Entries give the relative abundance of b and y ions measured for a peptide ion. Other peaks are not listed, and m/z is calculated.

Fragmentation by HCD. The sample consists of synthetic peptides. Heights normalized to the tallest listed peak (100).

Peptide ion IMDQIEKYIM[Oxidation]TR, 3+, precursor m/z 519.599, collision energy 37
175.119 33 y1
245.132 23 b2
276.167 20 y2
360.159 5 b3
414.226 15 y6^2+
423.202 36 y3
478.747 5 y7^2+
488.217 16 b4
535.289 21 y8^2+
536.286 59 y4
599.318 26 y9^2+
656.832 48 y10^2+
699.349 100 y5
722.352 36 y11^2+
827.444 59 y6
956.487 92 y7
1069.571 30 y8

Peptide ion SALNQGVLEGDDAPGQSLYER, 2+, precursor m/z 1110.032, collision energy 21
175.119 15 y1
304.162 9 y2
386.203 13 b4
467.225 15 y3
514.262 20 b5
571.283 6 b6
580.309 8 y4
667.341 18 y5
670.352 45 b7
783.436 25 b8
795.400 3 y6
852.421 4 y7
853.405 2 y16^2+
912.479 38 b9
917.434 23 y17^2+
949.474 100 y8
969.500 7 b10
974.456 6 y18^2+
1020.511 29 y9
1084.527 8 b11
1135.538 14 y10
1199.554 14 b12
1250.565 9 y11
1270.591 47 b13
1307.586 55 y12
1436.629 34 y13
1549.713 46 y14
1552.724 6 b16
1648.781 5 y15
1705.803 24 y16
1752.840 3 b18
1833.861 5 y17

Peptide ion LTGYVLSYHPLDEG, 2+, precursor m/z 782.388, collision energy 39
205.082 8 y2
215.139 65 b2
272.160 20 b3
320.109 16 y3
433.193 5 y4
435.224 9 b4
530.246 100 y5
534.292 6 b5
667.305 25 y6
830.368 4 y7
917.400 13 y8
1030.484 18 y9
1129.552 8 y10
1349.637 4 y12

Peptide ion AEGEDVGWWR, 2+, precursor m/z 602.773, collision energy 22
175.119 8 y1
201.087 69 b2
258.108 12 b3
361.198 27 y2
387.151 14 b4
409.701 1 y6^2+
502.178 13 b5
502.733 10 y8^2+
547.278 13 y3
567.254 9 y9^2+
601.246 22 b6
604.299 88 y4
658.268 4 b7
703.367 21 y5
818.394 39 y6
844.347 8 b8
947.437 9 y7
1004.458 100 y8
1030.427 2 b9
1133.501 1 y9

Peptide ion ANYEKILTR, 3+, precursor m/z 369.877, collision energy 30
175.119 39 y1
186.087 23 b2
276.167 49 y2
315.719 17 y5^2+
349.151 3 b3
380.240 7 y6^2+
389.251 100 y3
461.771 23 y7^2+
467.256 7 b8^2+
502.335 85 y4
518.793 11 y8^2+
630.430 61 y5
719.372 1 b6
759.472 37 y6
922.536 1 y7

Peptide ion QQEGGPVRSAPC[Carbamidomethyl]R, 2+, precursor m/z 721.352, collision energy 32
175.119 45 y1
257.124 11 b2
386.167 6 b3
432.202 25 y3
471.751 5 y8^2+
503.239 10 y4
528.772 100 y10^2+
590.271 25 y5
593.293 6 y11^2+
657.323 9 y12^2+
852.432 9 b8
939.464 4 b9
1010.501 16 b10
1267.585 14 b12

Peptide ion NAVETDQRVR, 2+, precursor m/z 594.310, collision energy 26
175.119 42 y1
186.087 11 b2
285.156 33 b3
387.714 15 y6^2+
414.198 14 b4
501.770 28 y8^2+
537.289 11 y9^2+
558.347 100 y4
630.273 32 b6
903.464 14 y7
914.433 10 b8
1013.501 41 b9

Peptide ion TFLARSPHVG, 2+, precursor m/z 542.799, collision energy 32
175.108 13 y2
249.123 38 b2
312.167 7 y3
338.692 4 b6^2+
362.198 7 y7^2+
362.207 7 b3
387.219 5 b7^2+
409.219 4 y4
418.741 6 y8^2+
455.748 100 b8^2+
492.275 6 y9^2+
505.283 16 b9^2+
589.346 7 b5
652.353 6 y6
676.378 12 b6
723.390 31 y7
836.474 61 y8
910.489 41 b8